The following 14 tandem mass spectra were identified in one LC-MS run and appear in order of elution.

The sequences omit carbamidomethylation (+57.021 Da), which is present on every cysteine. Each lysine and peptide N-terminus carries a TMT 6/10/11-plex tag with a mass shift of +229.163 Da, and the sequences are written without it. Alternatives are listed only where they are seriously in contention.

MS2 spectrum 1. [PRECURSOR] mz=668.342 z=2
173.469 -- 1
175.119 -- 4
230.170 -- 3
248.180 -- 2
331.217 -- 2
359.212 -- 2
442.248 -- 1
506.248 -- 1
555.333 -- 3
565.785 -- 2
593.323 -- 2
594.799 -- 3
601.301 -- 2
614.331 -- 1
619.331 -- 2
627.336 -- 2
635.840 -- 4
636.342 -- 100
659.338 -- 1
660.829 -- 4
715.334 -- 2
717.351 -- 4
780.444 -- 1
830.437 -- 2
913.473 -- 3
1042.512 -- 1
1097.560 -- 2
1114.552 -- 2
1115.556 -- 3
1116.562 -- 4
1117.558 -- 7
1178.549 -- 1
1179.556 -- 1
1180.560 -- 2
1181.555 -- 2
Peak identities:
m/z 636.342: precursor-CH4SO^2
m/z 175.119: y1
m/z 717.351: y6
m/z 913.473: y8-CH4SO
m/z 555.333: b3-CH4SO
m/z 230.170: intact tag
m/z 331.217: a1
m/z 359.212: b1
m/z 619.331: b3
m/z 1097.560: b8-CH4SO
m/z 830.437: y7
m/z 442.248: b2-CH4SO
m/z 780.444: b5-CH4SO
m/z 659.338: precursor-H2O^2
m/z 506.248: b2
Plausible peptides: {"EM(+15.99)LPQSTER": 0.90}
Theoretical neutral mass: 1334.6703 Da

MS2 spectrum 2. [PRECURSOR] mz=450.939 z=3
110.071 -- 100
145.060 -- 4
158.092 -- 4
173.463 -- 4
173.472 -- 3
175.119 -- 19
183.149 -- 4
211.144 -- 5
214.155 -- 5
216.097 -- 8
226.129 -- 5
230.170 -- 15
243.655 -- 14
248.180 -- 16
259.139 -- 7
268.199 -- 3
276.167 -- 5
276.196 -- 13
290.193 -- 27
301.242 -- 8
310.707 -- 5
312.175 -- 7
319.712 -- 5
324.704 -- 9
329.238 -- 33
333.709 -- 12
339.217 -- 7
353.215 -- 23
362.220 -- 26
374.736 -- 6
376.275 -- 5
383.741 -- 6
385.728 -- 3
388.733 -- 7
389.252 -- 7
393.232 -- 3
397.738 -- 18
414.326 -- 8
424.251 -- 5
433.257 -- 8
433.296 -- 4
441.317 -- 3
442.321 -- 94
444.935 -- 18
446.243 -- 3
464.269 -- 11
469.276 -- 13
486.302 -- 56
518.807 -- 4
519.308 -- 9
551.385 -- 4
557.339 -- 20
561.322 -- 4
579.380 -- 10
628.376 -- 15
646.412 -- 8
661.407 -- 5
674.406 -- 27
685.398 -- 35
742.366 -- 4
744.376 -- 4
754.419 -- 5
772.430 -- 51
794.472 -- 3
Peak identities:
m/z 110.071: immonium H
m/z 442.321: b2
m/z 486.302: y4
m/z 772.430: y8
m/z 685.398: y7
m/z 329.238: b1
m/z 290.193: b3^2
m/z 362.220: b5^2
m/z 353.215: b5-H2O^2
m/z 557.339: y5
m/z 175.119: y1
m/z 397.738: b6^2
m/z 444.935: precursor-H2O^3
m/z 230.170: intact tag
m/z 628.376: y6
m/z 243.655: y4^2
m/z 469.276: y4-NH3
m/z 333.709: b4^2
m/z 579.380: b3
m/z 324.704: b4-H2O^2
m/z 301.242: a1
m/z 433.257: b7^2
m/z 414.326: a2
m/z 216.097: internal SGA
m/z 389.252: y3
m/z 388.733: b6-H2O^2
m/z 259.139: y2-NH3
m/z 754.419: y8-H2O
m/z 424.251: b7-H2O^2
m/z 211.144: internal PL
m/z 276.167: y2
m/z 551.385: a3
m/z 183.149: internal PL-CO
m/z 158.092: y1-NH3
m/z 145.060: internal SG
m/z 794.472: b6
m/z 446.243: y9-H2O^2
Plausible peptides: {"VLHSGAAPLTR": 0.99}
Theoretical neutral mass: 1349.7982 Da

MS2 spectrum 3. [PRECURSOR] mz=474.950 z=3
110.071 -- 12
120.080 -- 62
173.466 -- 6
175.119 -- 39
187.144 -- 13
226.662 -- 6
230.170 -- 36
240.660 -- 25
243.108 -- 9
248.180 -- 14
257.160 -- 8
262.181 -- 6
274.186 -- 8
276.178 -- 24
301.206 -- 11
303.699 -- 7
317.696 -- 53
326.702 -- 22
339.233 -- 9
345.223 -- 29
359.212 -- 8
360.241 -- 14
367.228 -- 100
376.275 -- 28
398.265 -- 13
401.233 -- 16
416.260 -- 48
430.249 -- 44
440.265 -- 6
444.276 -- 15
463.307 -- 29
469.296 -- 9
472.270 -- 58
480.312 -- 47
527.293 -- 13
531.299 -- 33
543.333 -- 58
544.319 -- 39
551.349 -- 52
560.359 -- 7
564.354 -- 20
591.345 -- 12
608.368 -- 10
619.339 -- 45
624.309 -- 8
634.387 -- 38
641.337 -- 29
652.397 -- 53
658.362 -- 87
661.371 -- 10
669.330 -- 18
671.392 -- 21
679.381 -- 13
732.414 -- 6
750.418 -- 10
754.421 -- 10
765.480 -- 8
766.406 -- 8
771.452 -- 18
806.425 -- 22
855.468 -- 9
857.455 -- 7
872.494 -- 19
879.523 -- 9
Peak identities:
m/z 367.228: b1
m/z 658.362: y6
m/z 472.270: y9^2
m/z 652.397: b4
m/z 317.696: b4-H2O^2
m/z 551.349: b3
m/z 416.260: y4
m/z 480.312: b2
m/z 544.319: y5
m/z 175.119: y1
m/z 634.387: b4-H2O
m/z 230.170: intact tag
m/z 531.299: b8-NH3^2
m/z 345.223: y3
m/z 641.337: y6-NH3
m/z 240.660: b2^2
m/z 276.178: b3^2
m/z 326.702: b4^2
m/z 872.494: y8
m/z 771.452: y7
m/z 527.293: y5-NH3
m/z 110.071: immonium H
m/z 754.421: y7-NH3
m/z 855.468: y8-NH3
m/z 879.523: b6
m/z 243.108: internal NQ
m/z 339.233: a1
m/z 765.480: b5
m/z 257.160: y2-NH3
m/z 274.186: y2
m/z 440.265: b6^2
Plausible peptides: {"HLATLNQAAVR": 0.99}
Theoretical neutral mass: 1421.8306 Da

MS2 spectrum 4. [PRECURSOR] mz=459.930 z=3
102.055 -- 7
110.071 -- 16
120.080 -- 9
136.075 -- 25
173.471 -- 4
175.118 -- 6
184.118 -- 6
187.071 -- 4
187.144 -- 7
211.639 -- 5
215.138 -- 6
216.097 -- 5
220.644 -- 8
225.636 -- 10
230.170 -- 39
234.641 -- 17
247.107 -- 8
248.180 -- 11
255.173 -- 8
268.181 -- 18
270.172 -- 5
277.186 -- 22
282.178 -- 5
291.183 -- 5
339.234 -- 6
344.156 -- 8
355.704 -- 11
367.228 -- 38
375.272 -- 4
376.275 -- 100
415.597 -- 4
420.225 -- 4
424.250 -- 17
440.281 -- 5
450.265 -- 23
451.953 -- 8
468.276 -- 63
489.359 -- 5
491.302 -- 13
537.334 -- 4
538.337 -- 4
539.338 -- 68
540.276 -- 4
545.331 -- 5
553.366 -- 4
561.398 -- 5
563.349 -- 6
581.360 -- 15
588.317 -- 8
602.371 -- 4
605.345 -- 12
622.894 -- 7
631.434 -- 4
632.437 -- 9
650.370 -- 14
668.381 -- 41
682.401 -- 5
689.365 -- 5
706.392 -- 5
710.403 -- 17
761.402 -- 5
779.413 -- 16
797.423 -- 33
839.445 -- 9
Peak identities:
m/z 376.275: y1
m/z 539.338: y2
m/z 468.276: b2
m/z 668.381: y3
m/z 230.170: intact tag
m/z 367.228: b1
m/z 797.423: y4
m/z 136.075: immonium Y
m/z 450.265: b2-H2O
m/z 710.403: b4
m/z 234.641: b2^2
m/z 779.413: y4-H2O
m/z 110.071: immonium H
m/z 581.360: b3
m/z 650.370: y3-H2O
m/z 355.704: b4^2
m/z 225.636: b2-H2O^2
m/z 839.445: b5
m/z 187.144: internal TL-CO
m/z 102.055: immonium E
m/z 184.118: b1^2
m/z 339.234: a1
m/z 215.138: internal TL
m/z 563.349: b3-H2O
m/z 282.178: b3-H2O^2
m/z 291.183: b3^2
m/z 440.281: a2
m/z 270.172: y2^2
m/z 420.225: b5^2
m/z 553.366: a3
Plausible peptides: {"HTLEEYK": 0.99}
Theoretical neutral mass: 1376.7706 Da

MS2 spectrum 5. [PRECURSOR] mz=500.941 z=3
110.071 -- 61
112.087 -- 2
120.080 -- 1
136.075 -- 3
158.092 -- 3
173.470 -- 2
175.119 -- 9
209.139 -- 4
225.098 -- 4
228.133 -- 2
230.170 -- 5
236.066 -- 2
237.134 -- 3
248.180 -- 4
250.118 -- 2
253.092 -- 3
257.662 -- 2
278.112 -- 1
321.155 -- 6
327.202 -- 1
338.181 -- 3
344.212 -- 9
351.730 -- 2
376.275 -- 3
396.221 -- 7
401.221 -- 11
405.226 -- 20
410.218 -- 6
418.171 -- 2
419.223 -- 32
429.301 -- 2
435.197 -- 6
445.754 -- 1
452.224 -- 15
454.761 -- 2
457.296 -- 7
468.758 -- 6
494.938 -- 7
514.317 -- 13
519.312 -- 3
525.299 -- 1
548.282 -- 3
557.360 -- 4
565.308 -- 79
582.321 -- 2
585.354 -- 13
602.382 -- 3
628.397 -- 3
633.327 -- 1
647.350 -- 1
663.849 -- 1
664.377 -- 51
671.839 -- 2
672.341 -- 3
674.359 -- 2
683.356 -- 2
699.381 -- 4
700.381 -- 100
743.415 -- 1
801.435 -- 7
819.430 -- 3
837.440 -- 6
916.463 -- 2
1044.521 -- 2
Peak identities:
m/z 700.381: b5
m/z 565.308: y4
m/z 110.071: immonium H
m/z 664.377: y5
m/z 419.223: b6^2
m/z 452.224: y3
m/z 585.354: b4
m/z 514.317: b3
m/z 401.221: y6^2
m/z 175.119: y1
m/z 344.212: b1
m/z 801.435: y6
m/z 457.296: b2
m/z 494.938: precursor-H2O^3
m/z 468.758: b7^2
m/z 410.218: b6-H2O^2
m/z 837.440: b6
m/z 321.155: y2-NH3
m/z 435.197: y3-NH3
m/z 230.170: intact tag
m/z 209.139: internal HV-CO
m/z 225.098: internal DH-CO
m/z 557.360: a4
m/z 338.181: y2
m/z 253.092: internal DH
m/z 136.075: immonium Y
m/z 819.430: b6-H2O
m/z 548.282: y4-NH3
m/z 158.092: y1-NH3
m/z 237.134: internal HV
m/z 228.133: internal IN
m/z 429.301: a2
m/z 683.356: b5-NH3
m/z 250.118: internal NY-CO
m/z 916.463: y7
m/z 1044.521: y9
m/z 582.321: b9^2
m/z 112.087: immonium R-NH3
m/z 327.202: internal VIN
m/z 525.299: b8^2
m/z 278.112: internal NY
m/z 647.350: y5-NH3
m/z 663.849: b10^2
Plausible peptides: {"NLGADHVINYR": 0.99}
Theoretical neutral mass: 1499.8048 Da

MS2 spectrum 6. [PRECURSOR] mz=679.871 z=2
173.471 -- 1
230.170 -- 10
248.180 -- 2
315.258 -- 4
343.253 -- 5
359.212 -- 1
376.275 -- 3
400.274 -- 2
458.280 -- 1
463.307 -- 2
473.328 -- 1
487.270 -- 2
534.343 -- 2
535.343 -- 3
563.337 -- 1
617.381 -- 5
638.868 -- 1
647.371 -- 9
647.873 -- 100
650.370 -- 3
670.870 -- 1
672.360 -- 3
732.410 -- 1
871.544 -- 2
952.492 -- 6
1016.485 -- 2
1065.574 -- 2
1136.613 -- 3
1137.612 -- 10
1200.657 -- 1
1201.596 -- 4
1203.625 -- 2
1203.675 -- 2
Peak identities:
m/z 647.873: precursor-CH4SO^2
m/z 230.170: intact tag
m/z 952.492: y7-CH4SO
m/z 617.381: y4-CH4SO
m/z 343.253: b1
m/z 315.258: a1
m/z 535.343: a3
m/z 376.275: y1
m/z 534.343: y3
m/z 1016.485: y7
m/z 463.307: y2
m/z 400.274: b2
m/z 732.410: y5-CH4SO
m/z 670.870: precursor-H2O^2
m/z 563.337: b3
Plausible peptides: {"IGYDM(+15.99)ASK": 0.90}
Theoretical neutral mass: 1357.7317 Da

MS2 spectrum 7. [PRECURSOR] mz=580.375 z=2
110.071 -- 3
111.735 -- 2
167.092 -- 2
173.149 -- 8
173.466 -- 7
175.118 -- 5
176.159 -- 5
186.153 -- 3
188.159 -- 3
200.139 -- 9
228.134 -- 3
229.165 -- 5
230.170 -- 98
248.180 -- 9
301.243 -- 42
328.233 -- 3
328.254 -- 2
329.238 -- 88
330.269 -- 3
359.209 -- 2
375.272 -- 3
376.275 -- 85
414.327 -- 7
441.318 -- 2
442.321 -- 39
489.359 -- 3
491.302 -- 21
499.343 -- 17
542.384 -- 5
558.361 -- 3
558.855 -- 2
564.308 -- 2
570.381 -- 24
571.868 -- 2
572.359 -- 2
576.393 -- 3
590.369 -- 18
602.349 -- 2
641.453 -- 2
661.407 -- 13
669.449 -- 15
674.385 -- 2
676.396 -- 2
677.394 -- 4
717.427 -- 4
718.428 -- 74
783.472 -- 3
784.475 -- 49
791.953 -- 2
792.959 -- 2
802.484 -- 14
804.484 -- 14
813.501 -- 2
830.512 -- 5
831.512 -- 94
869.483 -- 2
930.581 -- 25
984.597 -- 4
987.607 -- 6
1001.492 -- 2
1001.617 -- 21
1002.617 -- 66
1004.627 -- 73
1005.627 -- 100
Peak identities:
m/z 230.170: intact tag
m/z 831.512: y6
m/z 329.238: b1
m/z 376.275: y1
m/z 718.428: y5
m/z 784.475: b6
m/z 301.243: a1
m/z 442.321: b2
m/z 570.381: b4
m/z 491.302: y2
m/z 590.369: y3
m/z 499.343: b3
m/z 669.449: b5
m/z 661.407: y4
m/z 414.327: a2
m/z 542.384: a4
m/z 228.134: internal GAV
m/z 572.359: y3-H2O
m/z 641.453: a5
m/z 813.501: y6-H2O
Plausible peptides: {"VIGAVDK": 0.99}
Theoretical neutral mass: 1158.7378 Da

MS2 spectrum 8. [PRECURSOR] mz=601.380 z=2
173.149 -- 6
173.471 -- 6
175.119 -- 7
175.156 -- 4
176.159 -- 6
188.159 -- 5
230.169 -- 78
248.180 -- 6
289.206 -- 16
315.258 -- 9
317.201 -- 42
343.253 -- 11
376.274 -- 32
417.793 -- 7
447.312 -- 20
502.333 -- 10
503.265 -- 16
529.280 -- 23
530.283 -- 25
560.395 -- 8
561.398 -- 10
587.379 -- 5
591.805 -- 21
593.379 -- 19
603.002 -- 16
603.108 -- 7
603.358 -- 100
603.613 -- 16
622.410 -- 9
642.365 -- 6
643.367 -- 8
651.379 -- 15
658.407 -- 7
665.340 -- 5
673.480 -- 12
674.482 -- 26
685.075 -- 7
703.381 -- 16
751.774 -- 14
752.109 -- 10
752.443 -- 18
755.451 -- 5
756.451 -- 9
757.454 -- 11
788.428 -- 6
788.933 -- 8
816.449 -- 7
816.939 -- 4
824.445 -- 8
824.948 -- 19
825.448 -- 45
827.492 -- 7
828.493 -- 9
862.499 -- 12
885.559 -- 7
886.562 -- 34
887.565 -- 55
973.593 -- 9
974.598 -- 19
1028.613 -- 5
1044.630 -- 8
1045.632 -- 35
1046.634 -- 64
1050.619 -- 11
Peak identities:
m/z 230.169: intact tag
m/z 317.201: b1
m/z 376.274: y1
m/z 529.280: b3
m/z 447.312: y2
m/z 289.206: a1
m/z 673.480: y4
m/z 560.395: y3
m/z 885.559: y6
m/z 642.365: b4
m/z 755.451: b5
Plausible peptides: {"SPDLLAK": 0.95}
Theoretical neutral mass: 1200.7484 Da

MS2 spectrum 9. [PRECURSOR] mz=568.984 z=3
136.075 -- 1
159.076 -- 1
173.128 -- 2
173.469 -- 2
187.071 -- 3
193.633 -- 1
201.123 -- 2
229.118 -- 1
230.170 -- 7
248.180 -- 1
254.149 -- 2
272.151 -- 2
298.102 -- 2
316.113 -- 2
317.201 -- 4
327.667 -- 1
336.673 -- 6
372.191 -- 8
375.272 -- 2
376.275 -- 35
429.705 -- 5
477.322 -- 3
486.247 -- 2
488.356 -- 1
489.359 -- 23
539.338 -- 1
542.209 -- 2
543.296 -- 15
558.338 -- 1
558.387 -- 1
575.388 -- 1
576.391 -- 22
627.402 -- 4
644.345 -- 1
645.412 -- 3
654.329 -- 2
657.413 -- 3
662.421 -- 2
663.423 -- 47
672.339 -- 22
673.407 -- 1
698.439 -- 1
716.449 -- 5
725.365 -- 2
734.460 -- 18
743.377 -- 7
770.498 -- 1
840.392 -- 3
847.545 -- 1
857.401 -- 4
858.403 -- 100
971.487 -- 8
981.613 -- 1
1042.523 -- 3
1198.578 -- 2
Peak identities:
m/z 858.403: b6
m/z 663.423: y4
m/z 376.275: y1
m/z 489.359: y2
m/z 576.391: y3
m/z 672.339: b4
m/z 734.460: y5
m/z 543.296: b3
m/z 971.487: b7
m/z 743.377: b5
m/z 230.170: intact tag
m/z 716.449: y5-H2O
m/z 317.201: b1
m/z 187.071: internal AD
m/z 840.392: b6-H2O
m/z 1042.523: b8
m/z 645.412: y4-H2O
m/z 316.113: internal EAD
m/z 201.123: internal SL
m/z 298.102: internal EAD-H2O
m/z 725.365: b5-H2O
m/z 1198.578: b10-H2O
m/z 542.209: internal PEEAD
m/z 654.329: b4-H2O
m/z 173.128: internal SL-CO
m/z 229.118: internal DL
m/z 847.545: y6
m/z 159.076: internal AS
m/z 644.345: a4
Plausible peptides: {"SPEEADLASSLK": 0.99}
Theoretical neutral mass: 1703.9347 Da

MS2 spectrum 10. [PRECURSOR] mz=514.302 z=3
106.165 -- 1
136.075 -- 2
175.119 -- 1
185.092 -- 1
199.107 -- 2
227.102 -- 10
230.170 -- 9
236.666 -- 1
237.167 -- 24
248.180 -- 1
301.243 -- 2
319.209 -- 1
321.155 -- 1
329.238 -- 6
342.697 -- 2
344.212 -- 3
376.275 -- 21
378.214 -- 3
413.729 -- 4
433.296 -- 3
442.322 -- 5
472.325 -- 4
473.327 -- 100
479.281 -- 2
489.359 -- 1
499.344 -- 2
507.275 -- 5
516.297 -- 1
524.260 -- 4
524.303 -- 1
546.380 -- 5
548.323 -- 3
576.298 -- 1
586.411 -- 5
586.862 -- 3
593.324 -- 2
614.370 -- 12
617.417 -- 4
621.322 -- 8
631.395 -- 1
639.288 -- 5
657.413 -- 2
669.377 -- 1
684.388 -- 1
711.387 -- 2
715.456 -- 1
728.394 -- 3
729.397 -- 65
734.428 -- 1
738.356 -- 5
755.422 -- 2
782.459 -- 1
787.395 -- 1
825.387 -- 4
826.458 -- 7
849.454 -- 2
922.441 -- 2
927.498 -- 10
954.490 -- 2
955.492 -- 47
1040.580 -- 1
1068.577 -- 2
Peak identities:
m/z 473.327: y2
m/z 729.397: b5
m/z 955.492: b7
m/z 237.167: y2^2
m/z 376.275: y1
m/z 614.370: b4
m/z 927.498: a7
m/z 227.102: internal PE
m/z 230.170: intact tag
m/z 329.238: b1
m/z 442.322: b2
m/z 586.411: y3
m/z 199.107: internal PE-CO
m/z 499.344: b3
m/z 711.387: b5-H2O
m/z 1068.577: b8
m/z 301.243: a1
m/z 1040.580: a8
m/z 715.456: y4
Plausible peptides: {"VLGDDPEIPK": 0.99}
Theoretical neutral mass: 1539.8914 Da
Probably co-isolated: NYNPSVDWYR, 3+, precursor 514.92. Ions: y1 175.119, b2 507.275, y3 524.260, b3 621.322, y4 639.288, y5 738.356, y6 825.387, y7 922.441

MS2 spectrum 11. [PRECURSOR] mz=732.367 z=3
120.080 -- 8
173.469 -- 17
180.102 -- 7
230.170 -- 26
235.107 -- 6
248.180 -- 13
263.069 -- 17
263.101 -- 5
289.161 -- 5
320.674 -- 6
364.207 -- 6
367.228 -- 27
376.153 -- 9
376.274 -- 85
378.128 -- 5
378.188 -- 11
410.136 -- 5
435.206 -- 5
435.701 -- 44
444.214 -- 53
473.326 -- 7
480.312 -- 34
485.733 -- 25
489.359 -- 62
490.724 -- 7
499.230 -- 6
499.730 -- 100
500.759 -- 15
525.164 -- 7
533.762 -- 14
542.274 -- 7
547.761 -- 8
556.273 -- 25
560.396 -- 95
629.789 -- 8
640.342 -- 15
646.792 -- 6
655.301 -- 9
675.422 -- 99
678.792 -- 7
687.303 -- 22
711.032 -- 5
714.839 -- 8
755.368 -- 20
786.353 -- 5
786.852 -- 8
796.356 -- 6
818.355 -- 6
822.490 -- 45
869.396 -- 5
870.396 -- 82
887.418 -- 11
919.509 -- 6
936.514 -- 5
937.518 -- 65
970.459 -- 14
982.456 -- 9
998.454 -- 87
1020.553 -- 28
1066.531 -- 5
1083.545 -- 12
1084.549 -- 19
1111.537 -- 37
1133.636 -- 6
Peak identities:
m/z 499.730: b6^2
m/z 675.422: y4
m/z 560.396: y3
m/z 998.454: b6
m/z 376.274: y1
m/z 870.396: b5
m/z 937.518: y6
m/z 489.359: y2
m/z 822.490: y5
m/z 435.701: b5^2
m/z 1111.537: b7
m/z 480.312: b2
m/z 1020.553: y7-CH4SO
m/z 367.228: b1
m/z 230.170: intact tag
m/z 556.273: b7^2
m/z 687.303: b9^2
m/z 755.368: b4
m/z 1084.549: y7
m/z 263.069: internal M(+15.99)D
m/z 640.342: b3
m/z 970.459: a6
m/z 1083.545: a7
m/z 378.188: b4^2
m/z 376.153: internal LM(+15.99)D
m/z 547.761: b7-NH3^2
m/z 629.789: b8^2
m/z 120.080: immonium F
m/z 678.792: b9-NH3^2
m/z 490.724: b6-H2O^2
m/z 525.164: internal M(+15.99)DFD
m/z 818.355: b11^2
m/z 235.107: internal DF-CO
m/z 1133.636: y8-CH4SO
m/z 320.674: b3^2
m/z 919.509: y6-H2O
m/z 711.032: precursor-CH4SO^3
m/z 410.136: internal M(+15.99)DF
m/z 263.101: internal DF
m/z 378.128: internal DFD
Plausible peptides: {"HICDDQLM(+15.99)DFDALK": 0.99}
Theoretical neutral mass: 2194.0804 Da

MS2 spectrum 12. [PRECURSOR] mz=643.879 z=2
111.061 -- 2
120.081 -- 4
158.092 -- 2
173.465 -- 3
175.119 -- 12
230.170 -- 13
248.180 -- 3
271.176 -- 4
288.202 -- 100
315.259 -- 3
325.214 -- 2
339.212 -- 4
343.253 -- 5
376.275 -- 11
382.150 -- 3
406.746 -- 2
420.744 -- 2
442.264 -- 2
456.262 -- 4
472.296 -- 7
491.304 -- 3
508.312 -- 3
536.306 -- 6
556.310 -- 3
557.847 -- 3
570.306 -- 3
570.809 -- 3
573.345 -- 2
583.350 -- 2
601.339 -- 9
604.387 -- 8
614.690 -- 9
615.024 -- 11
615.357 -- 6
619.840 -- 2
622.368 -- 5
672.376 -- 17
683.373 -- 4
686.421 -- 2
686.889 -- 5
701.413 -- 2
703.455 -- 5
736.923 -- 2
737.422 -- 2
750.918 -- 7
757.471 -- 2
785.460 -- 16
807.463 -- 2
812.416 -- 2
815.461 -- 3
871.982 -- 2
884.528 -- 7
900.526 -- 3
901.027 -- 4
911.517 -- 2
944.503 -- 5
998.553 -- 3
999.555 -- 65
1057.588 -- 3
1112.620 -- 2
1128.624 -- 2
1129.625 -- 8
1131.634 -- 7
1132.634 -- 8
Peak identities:
m/z 288.202: y2
m/z 999.555: b7
m/z 672.376: b4
m/z 785.460: b5
m/z 230.170: intact tag
m/z 175.119: y1
m/z 601.339: b3
m/z 884.528: b6
m/z 472.296: b2
m/z 343.253: b1
m/z 944.503: y8
m/z 271.176: y2-NH3
m/z 315.259: a1
m/z 815.461: y7
m/z 686.421: y6
m/z 573.345: a3
m/z 158.092: y1-NH3
Plausible peptides: {"LEEAIVDIR": 0.99}
Theoretical neutral mass: 1285.7445 Da

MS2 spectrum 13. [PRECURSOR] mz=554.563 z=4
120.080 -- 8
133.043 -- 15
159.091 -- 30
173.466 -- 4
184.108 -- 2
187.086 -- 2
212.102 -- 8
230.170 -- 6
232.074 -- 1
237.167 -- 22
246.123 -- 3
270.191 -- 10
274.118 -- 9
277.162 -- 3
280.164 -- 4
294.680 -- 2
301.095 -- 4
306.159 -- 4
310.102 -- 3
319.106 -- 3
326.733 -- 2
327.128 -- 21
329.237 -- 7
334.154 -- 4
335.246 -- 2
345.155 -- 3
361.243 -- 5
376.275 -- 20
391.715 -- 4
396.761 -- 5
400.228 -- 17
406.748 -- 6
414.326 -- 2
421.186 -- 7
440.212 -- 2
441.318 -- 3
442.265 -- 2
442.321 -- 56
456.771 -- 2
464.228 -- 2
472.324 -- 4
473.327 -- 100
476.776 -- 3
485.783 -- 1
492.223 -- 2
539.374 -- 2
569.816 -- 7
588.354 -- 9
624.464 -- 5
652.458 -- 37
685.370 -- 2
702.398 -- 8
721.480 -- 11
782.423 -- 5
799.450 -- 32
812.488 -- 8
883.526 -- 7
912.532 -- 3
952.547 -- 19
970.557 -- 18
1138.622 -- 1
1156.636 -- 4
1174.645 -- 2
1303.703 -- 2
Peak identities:
m/z 473.327: y2
m/z 442.321: b2
m/z 652.458: b4
m/z 799.450: y5
m/z 159.091: immonium W
m/z 237.167: y2^2
m/z 327.128: internal PND
m/z 376.275: y1
m/z 952.547: b7-H2O
m/z 970.557: b7
m/z 400.228: y5^2
m/z 133.043: immonium C(cam)
m/z 588.354: y3
m/z 274.118: internal SW
m/z 702.398: y4
m/z 212.102: internal PN
m/z 120.080: immonium F
m/z 812.488: b5
m/z 329.237: b1
m/z 883.526: b6
m/z 421.186: internal SWF
m/z 230.170: intact tag
m/z 624.464: a4
m/z 782.423: y5-NH3
m/z 1156.636: b8
m/z 334.154: internal WF
m/z 301.095: internal CAS-H2O
m/z 306.159: internal WF-CO
m/z 391.715: y5-NH3^2
m/z 912.532: y6
m/z 246.123: internal SW-CO
m/z 319.106: internal CAS
m/z 345.155: internal ASW
m/z 440.212: internal LPND
m/z 539.374: b3
m/z 492.223: internal ASWF
m/z 456.771: y6^2
m/z 294.680: y3^2
m/z 1303.703: b9
m/z 685.370: y4-NH3
m/z 414.326: a2
m/z 184.108: internal PN-CO
m/z 232.074: internal CA
m/z 1138.622: b8-H2O
Plausible peptides: {"VIPLCASWFLPNDPK": 0.99}
Theoretical neutral mass: 2214.2277 Da

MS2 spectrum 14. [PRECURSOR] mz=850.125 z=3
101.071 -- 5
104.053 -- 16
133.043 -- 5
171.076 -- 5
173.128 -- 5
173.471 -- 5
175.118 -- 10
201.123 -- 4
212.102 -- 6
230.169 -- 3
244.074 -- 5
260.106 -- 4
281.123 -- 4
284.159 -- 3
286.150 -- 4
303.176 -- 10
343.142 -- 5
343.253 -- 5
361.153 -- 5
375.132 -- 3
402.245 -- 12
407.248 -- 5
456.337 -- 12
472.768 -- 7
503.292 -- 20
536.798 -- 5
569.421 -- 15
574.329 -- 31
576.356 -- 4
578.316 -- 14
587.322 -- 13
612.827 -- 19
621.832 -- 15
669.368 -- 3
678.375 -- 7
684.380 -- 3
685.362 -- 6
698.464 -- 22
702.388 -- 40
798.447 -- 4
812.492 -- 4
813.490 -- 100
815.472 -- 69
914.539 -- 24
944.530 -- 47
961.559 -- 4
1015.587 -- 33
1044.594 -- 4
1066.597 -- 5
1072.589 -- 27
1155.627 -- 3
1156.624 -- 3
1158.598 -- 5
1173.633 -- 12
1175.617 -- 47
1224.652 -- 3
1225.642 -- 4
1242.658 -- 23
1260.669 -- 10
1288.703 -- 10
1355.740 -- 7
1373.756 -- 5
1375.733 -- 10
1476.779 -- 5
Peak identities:
m/z 813.490: b5
m/z 815.472: y7
m/z 944.530: b6
m/z 1175.617: y10
m/z 702.388: y6
m/z 1015.587: y9
m/z 574.329: y5
m/z 1072.589: b7
m/z 914.539: y8
m/z 1242.658: b9-H2O
m/z 698.464: b4
m/z 503.292: y4
m/z 104.053: immonium M
m/z 569.421: b3
m/z 1173.633: b8
m/z 456.337: b2
m/z 402.245: y3
m/z 303.176: y2
m/z 1375.733: y12
m/z 1288.703: y11
m/z 175.118: y1
m/z 1260.669: b9
m/z 1355.740: b10-H2O
m/z 685.362: y6-NH3
m/z 133.043: immonium C(cam)
m/z 343.142: internal MQT-H2O
m/z 343.253: b1
m/z 1476.779: y13
m/z 1373.756: b10
m/z 1158.598: y10-NH3
m/z 173.128: internal SL-CO
m/z 361.153: internal MQT
m/z 101.071: immonium Q
m/z 201.123: internal SL
m/z 798.447: y7-NH3
m/z 286.150: y2-NH3
m/z 260.106: internal MQ
m/z 1044.594: a7
m/z 684.380: y6-H2O
m/z 230.169: intact tag
m/z 1156.624: b8-H2O+i
m/z 1155.627: b8-H2O
m/z 375.132: internal DMQ
Plausible peptides: {"LILEDMQTSLCTVLQATVQR": 0.99}
Theoretical neutral mass: 2547.3603 Da

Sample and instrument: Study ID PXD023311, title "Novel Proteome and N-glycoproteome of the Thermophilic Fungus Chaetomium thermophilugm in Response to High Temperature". The sample originates from Thermochaetoides thermophila. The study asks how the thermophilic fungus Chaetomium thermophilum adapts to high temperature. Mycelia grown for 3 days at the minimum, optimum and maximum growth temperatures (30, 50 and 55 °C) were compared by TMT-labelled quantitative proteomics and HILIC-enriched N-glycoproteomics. Conditions of this sample: strain: CGMCC 3.17990; material: mycelium; medium: CCM medium; time: 3 days growth; temperature: 30, 50 and 55 °C mixed in one TMT set; fraction: 8. Protein digestion was performed with trypsin. Tandem mass spectra were obtained on Q Exactive Plus by means of HCD fragmentation.